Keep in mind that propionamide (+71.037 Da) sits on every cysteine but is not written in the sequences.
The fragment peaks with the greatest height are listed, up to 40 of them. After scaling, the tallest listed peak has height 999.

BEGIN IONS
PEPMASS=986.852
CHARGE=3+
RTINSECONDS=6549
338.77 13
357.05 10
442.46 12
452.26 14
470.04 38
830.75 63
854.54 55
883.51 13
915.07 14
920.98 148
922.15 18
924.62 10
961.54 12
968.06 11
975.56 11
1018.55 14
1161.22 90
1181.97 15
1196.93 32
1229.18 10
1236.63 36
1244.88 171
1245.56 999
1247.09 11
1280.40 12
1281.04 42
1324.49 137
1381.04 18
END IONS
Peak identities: {"1161.22": "y21^2+", "1196.93": "y22^2+ +A", "1245.56": "y23^2+ +P", "830.75": "y23^3+", "1281.04": "y24^2+ +A", "1324.49": "y25^2+ +S", "920.98": "y26^3+ +I", "470.04": "b5"}
Candidate peptides: {"VVISAPAGNDLPTIVYGVNEETLTKDDK": "90%"}
Modified residues: none; Calculated monoisotopic mass: 2957.5233 Da; Bonds covered: 6 of 27; Organism: Eubacterium maltosivorans; Precursor neutral mass: 2957.534 Da

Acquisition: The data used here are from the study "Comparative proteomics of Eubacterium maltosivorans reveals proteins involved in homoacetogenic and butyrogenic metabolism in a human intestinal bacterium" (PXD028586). Species sampled: Eubacterium maltosivorans. Eubacterium maltosivorans, a human intestinal acetogen, was grown on lactate plus acetate, on H2/CO2, or on glucose to find proteins involved in lactate use and in the Wood-Ljungdahl pathway. Cell proteomes from each growth condition (three biological replicates each) were compared. Conditions of this sample: material: cells; time: late exponential phase. enzyme=trypsin. Peptides were fragmented with CID and the spectra were recorded on LTQ Orbitrap. The fragment scans are low resolution (about ±0.5 m/z).